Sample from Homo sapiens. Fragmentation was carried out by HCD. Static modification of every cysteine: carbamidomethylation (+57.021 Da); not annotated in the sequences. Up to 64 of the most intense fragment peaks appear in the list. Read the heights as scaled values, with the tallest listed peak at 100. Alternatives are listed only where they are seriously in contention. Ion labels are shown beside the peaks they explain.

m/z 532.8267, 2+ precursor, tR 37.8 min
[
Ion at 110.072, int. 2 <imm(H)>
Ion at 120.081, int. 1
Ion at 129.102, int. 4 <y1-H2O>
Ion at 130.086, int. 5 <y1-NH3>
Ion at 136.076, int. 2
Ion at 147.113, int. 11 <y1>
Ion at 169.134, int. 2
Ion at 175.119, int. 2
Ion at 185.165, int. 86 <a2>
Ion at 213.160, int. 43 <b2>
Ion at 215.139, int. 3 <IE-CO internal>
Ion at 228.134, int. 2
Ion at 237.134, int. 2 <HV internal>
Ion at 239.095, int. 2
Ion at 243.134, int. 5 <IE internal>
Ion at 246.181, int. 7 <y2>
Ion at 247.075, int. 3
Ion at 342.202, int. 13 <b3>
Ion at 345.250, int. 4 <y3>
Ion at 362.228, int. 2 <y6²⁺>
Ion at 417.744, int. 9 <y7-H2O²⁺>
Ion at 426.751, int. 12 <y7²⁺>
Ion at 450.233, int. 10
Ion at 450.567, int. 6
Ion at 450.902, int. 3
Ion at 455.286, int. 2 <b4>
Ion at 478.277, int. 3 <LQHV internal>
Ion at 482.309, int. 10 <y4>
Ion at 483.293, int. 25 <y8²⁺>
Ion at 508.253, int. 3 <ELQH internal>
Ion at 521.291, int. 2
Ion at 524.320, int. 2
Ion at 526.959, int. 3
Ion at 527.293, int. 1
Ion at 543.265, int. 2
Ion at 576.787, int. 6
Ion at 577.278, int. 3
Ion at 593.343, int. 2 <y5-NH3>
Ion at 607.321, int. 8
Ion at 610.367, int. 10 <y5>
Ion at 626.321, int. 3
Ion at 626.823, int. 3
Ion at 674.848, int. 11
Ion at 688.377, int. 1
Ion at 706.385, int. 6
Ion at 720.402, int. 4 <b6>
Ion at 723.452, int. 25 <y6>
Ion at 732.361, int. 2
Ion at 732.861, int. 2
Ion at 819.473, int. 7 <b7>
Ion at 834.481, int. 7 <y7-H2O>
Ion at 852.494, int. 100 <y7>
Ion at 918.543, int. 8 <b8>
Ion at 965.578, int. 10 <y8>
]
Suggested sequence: VIELQHVVK 0.99
PTMs: none; Molecular formula: C49H85N13O13; Monoisotopic mass: 1063.6390 Da; Share of listed intensity explained: 83%; Bonds covered: 8 of 8; Protein: Glutamine--tRNA ligase (QARS1, P47897); Taxon: Homo sapiens; Measured neutral mass: 1063.639 Da